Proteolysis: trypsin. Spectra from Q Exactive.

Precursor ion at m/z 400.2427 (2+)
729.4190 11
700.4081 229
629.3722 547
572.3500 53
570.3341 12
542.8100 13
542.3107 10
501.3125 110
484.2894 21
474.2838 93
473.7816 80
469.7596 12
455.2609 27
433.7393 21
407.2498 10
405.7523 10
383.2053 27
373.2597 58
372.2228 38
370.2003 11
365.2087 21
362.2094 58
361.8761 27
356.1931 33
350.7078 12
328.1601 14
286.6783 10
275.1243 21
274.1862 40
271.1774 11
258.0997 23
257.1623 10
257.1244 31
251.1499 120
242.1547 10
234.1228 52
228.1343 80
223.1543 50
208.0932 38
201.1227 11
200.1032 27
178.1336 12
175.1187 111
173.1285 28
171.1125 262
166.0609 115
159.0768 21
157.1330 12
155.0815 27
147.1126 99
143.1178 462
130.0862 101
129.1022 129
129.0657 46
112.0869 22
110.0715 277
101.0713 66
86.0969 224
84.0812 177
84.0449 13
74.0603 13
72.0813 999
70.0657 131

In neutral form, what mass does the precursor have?
Result 798.471 Da; calc: (m/z − 1.00728) × 2.

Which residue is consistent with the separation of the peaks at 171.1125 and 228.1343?
Gap of 57.0218 observed, consistent with residue mass 57.0215 for glycine (G).

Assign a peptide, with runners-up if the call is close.
VAGAQVVR, probability 0.99

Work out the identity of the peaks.
72.0813,immonium V
84.0449,immonium Q-17
101.0713,immonium Q
112.0869,immonium R-17
129.0657,int AG
143.1178,a2
171.1125,b2
175.1187,y1
200.1032,int AQ
228.1343,b3
257.1244,int GAQ
257.1623,y2-17
274.1862,y2
286.6783,y5^2
328.1601,int AGAQ
350.7078,y7^2
356.1931,int GAQV
484.2894,y4-17
501.3125,y4
572.3500,y5
629.3722,y6
700.4081,y7